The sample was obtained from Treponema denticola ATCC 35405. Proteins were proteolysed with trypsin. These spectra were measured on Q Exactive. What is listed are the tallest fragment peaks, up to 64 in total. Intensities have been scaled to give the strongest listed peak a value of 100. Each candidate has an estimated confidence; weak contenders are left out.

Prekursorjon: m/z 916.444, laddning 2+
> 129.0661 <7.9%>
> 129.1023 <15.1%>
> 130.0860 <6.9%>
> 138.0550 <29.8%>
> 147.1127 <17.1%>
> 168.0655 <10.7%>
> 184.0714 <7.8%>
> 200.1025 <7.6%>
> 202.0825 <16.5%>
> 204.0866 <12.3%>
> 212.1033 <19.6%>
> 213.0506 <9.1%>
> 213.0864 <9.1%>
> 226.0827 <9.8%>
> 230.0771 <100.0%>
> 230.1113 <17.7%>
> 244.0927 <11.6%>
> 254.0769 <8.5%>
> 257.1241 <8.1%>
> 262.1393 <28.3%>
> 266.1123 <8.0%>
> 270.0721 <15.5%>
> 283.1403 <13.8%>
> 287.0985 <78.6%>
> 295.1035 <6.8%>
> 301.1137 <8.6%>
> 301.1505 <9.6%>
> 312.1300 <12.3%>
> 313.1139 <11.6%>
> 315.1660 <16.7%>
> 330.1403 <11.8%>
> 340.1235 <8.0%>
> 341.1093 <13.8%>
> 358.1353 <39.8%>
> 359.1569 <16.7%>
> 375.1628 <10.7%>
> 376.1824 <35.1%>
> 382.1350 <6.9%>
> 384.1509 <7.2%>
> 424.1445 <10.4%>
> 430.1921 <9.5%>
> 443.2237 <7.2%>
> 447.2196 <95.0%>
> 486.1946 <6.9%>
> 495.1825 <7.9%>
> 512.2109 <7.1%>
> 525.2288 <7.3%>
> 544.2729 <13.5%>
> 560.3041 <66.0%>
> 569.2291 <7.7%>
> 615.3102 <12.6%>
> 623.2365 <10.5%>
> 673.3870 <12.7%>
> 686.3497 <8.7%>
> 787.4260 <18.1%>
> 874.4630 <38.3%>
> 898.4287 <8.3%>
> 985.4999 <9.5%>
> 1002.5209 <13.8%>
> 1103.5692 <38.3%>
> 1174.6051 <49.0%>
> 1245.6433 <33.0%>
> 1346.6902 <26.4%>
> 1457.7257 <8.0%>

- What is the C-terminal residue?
  K (lysine).

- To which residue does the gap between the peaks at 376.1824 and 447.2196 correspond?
  The gap is 71.0372, which matches alanine (A), residue mass 71.0371.

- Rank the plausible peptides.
  NDGAQTAATQSNIIANDK (0.99)

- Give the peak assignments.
  147.1127 (y(1)) | 262.1393 (y(2)) | 376.1824 (y(3)) | 447.2196 (y(4)) | 560.3041 (y(5)) | 673.3870 (y(6)) | 787.4260 (y(7)) | 874.4630 (y(8)) | 1002.5209 (y(9)) | 1103.5692 (y(10)) | 1174.6051 (y(11)) | 1245.6433 (y(12)) | 1346.6902 (y(13)) | 230.0771 (b(2)) | 287.0985 (b(3)) | 358.1353 (b(4)) | 486.1946 (b(5)) | 129.1023 (y(1)-H2O) | 130.0860 (y(1)-NH3) | 359.1569 (y(3)-NH3) | 430.1921 (y(4)-NH3) | 985.4999 (y(9)-NH3) | 1457.7257 (y(14)-NH3) | 213.0506 (b(2)-NH3) | 270.0721 (b(3)-NH3) | 340.1235 (b(4)-H2O) | 341.1093 (b(4)-NH3) | 569.2291 (b(6)-H2O) | 202.0825 (a(2)) | 330.1403 (a(4)) | 129.0661 (internal GA) | 200.1025 (internal AQ) | 212.1033 (internal QT-H2O) | 230.1113 (internal QT) | 244.0927 (internal DGA) | 257.1241 (internal GAQ) | 283.1403 (internal AQT-H2O) | 301.1137 (internal AND) | 301.1505 (internal AQT) | 315.1660 (internal SNI) | 443.2237 (internal QSNI)

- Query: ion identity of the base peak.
  m/z 230.0771 = b(2); the first 2 residues (ND), charge 1+.

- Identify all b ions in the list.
  b2, b3, b4 and b5.